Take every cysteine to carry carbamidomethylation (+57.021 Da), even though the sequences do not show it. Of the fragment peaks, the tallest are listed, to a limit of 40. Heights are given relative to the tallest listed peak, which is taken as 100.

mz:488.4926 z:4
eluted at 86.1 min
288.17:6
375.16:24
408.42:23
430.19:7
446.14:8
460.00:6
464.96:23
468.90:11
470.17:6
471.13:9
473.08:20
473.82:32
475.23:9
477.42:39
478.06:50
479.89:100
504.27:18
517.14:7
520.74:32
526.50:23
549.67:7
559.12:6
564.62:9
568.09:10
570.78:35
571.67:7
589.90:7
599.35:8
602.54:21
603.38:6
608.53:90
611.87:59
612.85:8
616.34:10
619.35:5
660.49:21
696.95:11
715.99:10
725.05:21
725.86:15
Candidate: KLFIGGLSFETTDESLR plus a calcium ion in place of two protons (+37.947 Da), site not determined
Confidence: 90%
Close rivals: none found
Taxon: Rattus norvegicus
Neutral mass: 1949.941 Da
Fragment assignments:
| m/z | ion |
|---|---|
| 288.17 | y2 |
| 375.16 | y3 |
| 504.27 | y4 |
| 568.09 | y9++ |
| 599.35 | b6-NH3 |
| 611.87 | y10++ |
| 616.34 | b6 or b11++ |
| 619.35 | y5 |
| 696.95 | y12++ |

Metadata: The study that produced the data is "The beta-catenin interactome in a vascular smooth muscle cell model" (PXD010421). Taxonomy: Rattus norvegicus. Conditions of this sample: strain: A10 (ATCC CRL-1476); material: aortic vascular smooth muscle cells; medium: high glucose DMEM with 10% fetal bovine serum; treatment: rabbit serum control pull-down; extract: immunoprecipitate eluate. Digested with trypsin. Tandem mass spectra were obtained on LTQ Orbitrap Elite by means of CID fragmentation. MS2 resolution: low (0.5 m/z tolerance).